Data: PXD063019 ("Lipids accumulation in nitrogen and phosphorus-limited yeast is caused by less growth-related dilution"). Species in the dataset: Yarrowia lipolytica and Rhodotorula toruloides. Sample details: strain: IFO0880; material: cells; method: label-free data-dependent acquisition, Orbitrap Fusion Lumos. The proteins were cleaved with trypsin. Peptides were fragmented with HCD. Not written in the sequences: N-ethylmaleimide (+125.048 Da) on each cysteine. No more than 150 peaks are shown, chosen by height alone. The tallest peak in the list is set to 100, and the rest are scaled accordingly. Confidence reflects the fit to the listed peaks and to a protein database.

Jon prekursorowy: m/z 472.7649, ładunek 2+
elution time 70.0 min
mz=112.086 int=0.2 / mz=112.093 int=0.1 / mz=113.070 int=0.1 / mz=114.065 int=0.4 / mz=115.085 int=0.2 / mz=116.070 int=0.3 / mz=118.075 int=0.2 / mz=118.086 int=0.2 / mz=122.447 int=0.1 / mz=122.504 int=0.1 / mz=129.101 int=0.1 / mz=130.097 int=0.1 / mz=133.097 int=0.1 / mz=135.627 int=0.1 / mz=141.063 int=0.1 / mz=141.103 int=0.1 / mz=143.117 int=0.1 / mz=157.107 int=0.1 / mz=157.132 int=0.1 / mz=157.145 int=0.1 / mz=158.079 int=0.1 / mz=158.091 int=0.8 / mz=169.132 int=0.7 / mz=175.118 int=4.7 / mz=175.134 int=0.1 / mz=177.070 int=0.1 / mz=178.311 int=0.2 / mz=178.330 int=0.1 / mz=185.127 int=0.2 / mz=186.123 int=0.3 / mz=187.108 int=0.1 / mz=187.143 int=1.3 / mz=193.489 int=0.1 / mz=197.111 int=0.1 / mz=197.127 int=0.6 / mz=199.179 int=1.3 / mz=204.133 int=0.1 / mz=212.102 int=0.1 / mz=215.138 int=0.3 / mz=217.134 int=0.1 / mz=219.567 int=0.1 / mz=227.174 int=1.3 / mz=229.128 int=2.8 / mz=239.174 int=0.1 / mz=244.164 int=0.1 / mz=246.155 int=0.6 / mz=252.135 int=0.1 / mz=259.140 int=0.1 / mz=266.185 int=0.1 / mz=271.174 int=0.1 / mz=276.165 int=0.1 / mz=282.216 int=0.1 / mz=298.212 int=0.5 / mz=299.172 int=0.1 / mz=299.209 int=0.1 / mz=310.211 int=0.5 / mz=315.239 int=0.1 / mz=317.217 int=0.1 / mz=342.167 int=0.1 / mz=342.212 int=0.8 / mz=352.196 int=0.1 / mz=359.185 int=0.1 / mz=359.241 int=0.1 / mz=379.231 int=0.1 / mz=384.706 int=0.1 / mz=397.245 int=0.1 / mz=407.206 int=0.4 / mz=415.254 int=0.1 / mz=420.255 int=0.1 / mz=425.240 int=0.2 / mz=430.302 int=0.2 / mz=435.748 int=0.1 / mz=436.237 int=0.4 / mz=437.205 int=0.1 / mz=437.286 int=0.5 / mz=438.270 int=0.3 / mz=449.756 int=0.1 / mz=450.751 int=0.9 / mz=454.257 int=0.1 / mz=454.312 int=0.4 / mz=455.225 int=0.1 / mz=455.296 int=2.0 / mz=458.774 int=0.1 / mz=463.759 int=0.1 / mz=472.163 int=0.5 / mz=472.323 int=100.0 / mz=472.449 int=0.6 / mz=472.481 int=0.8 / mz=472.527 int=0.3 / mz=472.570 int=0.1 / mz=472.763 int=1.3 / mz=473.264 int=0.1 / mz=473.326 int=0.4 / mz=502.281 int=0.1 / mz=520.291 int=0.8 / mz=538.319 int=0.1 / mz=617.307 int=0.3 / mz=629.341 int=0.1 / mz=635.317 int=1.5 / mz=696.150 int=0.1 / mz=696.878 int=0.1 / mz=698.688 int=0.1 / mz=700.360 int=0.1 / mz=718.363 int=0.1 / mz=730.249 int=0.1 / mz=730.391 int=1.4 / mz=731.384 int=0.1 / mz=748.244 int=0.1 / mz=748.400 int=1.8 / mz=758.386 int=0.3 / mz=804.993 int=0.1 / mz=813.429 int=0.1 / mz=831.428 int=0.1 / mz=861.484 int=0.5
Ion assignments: 175.12 y1; 748.40 y6; 635.32 y5; 730.39 y6-H2O; 472.76 p++; 199.18 int IL-CO; 227.17 int IL; 520.29 y4; 158.09 y1-NH3; 169.13 a2; 197.13 b2; 310.21 b3; 861.48 y7; 407.21 y3; 617.31 y5-H2O; 425.24 b4; 112.09 immonium R-NH3; 157.11 y1-H2O; 502.28 y4-H2O; 397.25 a4; 276.17 y2; 259.14 y2-NH3; 282.22 a3; 463.76 p-H2O++; 731.38 y6-NH3; 252.14 y4-NH3++; 538.32 b5; 473.26 p++ M+1
Call: T[Dehydrated]ILDLMTR, probable
Formula: C41H73N11O12S | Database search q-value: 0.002